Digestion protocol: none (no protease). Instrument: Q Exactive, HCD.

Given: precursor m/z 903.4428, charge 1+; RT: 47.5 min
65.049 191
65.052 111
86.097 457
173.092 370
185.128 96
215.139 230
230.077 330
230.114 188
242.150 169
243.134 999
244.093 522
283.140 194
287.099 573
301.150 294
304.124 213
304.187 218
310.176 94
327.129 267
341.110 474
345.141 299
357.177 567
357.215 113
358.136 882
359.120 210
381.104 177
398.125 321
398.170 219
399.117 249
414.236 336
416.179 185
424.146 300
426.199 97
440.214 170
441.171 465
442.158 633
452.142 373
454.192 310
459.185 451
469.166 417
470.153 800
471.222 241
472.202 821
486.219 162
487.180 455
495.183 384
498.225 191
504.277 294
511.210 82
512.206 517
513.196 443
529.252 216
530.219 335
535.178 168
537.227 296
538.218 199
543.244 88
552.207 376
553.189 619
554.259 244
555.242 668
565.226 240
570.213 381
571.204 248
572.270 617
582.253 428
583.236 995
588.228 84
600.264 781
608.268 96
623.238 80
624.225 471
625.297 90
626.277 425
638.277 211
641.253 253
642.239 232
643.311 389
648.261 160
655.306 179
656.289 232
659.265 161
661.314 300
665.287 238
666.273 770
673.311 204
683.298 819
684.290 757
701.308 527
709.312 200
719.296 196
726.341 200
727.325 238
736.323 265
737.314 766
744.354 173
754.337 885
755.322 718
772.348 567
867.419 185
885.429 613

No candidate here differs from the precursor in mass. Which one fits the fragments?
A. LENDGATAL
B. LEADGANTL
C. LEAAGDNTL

A, that is, LENDGATAL.

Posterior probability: 99%
Peak annotations:
mz,ion
243.13,b_2
583.24,b_6-17
754.34,b_8-18
358.14,int NDGA
472.20,b_4
683.30,b_7-18
600.26,b_6
684.29,b_7-17
755.32,b_8-17
572.27,a_6
885.43,precursor-18
287.10,int NDG
357.18,b_3
772.35,b_8
701.31,b_7
244.09,int DGA
341.11,int END-18
86.10,Imm-L/I
582.25,b_6-18
643.31,y_7-18
414.24,y_5-18
454.19,b_4-18
661.31,y_7
345.14,int DGAT
301.15,int GATA
215.14,a_2
304.19,y_3
359.12,int END
673.31,a_7
230.11,int GAT
744.35,a_8
357.22,y_4-18
185.13,y_2-18
511.21,b_5-18